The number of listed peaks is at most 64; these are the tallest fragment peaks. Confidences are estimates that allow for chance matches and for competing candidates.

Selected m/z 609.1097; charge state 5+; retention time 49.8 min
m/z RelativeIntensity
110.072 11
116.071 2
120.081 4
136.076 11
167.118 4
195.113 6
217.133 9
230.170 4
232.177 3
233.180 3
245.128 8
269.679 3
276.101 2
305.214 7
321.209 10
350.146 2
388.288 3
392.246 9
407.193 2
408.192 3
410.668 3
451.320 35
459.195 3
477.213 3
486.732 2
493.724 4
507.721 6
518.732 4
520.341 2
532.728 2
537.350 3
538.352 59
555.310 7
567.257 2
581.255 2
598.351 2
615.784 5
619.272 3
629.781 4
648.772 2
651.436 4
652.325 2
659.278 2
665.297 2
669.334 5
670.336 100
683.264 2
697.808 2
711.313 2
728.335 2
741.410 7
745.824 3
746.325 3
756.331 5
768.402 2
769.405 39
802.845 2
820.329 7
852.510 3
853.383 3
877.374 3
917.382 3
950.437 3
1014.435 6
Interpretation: [TMTpro]-SYDVPPPPM[Oxidation]EPDHPFYSNISK[TMTpro] (90%)
Cleavages seen: 8 of 20
Order taken from the database: P5-Y16, S17-N18
Annotation:
y1: 451.320
y2: 538.352
y2²⁺: 269.679
y3: 651.436
y5: 852.510
b1: 392.246
b2: 555.310
b3: 670.336
b4: 769.405
y2-H2O: 520.341
b3-H2O: 652.325
a4: 741.410
int. PP-CO: 167.118
int. PP: 195.113
int. PF-CO: 217.133
int. PF: 245.128
int. PDH: 350.146
int. PFY: 408.192
int. PPPPM[Oxidation]E: 665.297
immonium H: 110.072
immonium F: 120.081
immonium Y: 136.076
intact tag: 305.214

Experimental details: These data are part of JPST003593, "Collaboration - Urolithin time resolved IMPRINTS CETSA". Species sampled: Homo sapiens. Time-resolved IMPRINTS-CETSA was used to profile changes in protein thermal stability and abundance in HEK293 cells treated with urolithin. Cells from three biological replicates treated with DMSO or urolithin for 30 min, 2 h, 6 h and 12 h were heated and multiplexed with TMT16 labels, and each multiplex was fractionated before LC-MS. Sample conditions: strain: HEK293; material: cells; fraction: 8. The sample was digested using trypsin. The peptide ions were fragmented by HCD; the mass spectrometer was Q Exactive.